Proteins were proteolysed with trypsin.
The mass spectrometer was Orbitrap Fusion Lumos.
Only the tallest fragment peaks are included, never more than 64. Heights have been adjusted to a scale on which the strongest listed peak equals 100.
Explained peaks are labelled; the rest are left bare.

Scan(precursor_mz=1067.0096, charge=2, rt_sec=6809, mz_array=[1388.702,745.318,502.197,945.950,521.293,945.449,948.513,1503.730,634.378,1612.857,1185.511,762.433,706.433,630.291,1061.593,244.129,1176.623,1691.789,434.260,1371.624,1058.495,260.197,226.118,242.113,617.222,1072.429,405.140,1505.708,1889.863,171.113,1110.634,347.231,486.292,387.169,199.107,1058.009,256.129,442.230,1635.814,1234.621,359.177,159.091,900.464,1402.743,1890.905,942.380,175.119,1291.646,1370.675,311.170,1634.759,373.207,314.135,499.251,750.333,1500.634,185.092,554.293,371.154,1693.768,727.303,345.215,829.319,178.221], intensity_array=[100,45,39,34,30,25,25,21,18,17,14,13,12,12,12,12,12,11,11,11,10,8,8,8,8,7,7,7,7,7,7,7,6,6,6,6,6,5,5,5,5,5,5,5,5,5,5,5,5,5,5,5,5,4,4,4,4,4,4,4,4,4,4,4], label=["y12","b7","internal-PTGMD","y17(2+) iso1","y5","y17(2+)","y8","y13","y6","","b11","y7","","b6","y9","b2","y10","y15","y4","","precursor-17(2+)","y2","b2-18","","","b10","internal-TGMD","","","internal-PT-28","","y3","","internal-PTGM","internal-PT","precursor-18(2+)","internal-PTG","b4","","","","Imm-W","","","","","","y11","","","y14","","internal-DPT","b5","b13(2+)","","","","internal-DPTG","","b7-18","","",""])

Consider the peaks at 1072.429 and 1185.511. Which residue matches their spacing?
Gap: 113.082 | Match: leucine or isoleucine (L/I) | Residue mass: 113.084

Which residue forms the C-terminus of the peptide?
Lysine, K.

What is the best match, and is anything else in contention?
KDPTGMDPDDIWQLSSSLK (99%)